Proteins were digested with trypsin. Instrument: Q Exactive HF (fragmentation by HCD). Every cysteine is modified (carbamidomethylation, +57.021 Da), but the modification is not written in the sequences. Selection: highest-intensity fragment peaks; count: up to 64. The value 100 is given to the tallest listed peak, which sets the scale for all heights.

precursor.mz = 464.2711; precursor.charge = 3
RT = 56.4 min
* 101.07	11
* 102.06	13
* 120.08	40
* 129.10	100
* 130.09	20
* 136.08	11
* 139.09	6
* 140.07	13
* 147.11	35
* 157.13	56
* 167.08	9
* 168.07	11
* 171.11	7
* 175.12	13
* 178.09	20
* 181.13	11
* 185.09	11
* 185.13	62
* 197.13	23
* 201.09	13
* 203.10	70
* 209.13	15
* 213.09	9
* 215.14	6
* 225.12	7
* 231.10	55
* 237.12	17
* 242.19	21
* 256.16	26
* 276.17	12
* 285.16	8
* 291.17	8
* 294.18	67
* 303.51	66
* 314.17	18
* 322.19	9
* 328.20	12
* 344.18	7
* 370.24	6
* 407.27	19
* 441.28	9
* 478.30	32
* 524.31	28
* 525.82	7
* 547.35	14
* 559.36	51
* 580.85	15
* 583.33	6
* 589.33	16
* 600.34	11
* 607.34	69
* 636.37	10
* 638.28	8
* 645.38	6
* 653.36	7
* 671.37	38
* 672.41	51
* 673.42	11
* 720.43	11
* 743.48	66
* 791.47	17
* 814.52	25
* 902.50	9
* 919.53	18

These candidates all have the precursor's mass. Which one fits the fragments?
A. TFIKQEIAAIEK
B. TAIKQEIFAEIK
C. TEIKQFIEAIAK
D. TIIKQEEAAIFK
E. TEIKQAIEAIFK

Candidate E. For the b and y ions, the match counts are 2 for A, 5 for B, 9 for C, 6 for D and 15 for E.

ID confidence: 99%
Explained peaks: imm Q (101.07); imm E (102.06); imm F (120.08); y1-H2O (129.10); y1-NH3 (130.09); y1 (147.11); int(AI-CO) (157.13); int(AI) (185.13); int(EA) (201.09); a2 (203.10); b2-H2O (213.09); b2 (231.10); int(IK) (242.19); y2-H2O (276.17); y2 (294.18); int(AIE) (314.17); int(KQA) (328.20); b3 (344.18); int(IKQ) (370.24); y3 (407.27); int(IKQA) (441.28); y4 (478.30); y9(2+) (524.31); y10(2+) (580.85); y5-H2O (589.33); b5 (600.34); y5 (607.34); y11-H2O(2+) (636.37); y11(2+) (645.38); b6-H2O (653.36); b6 (671.37); y6 (720.43); y7 (791.47); y8-NH3 (902.50); y8 (919.53)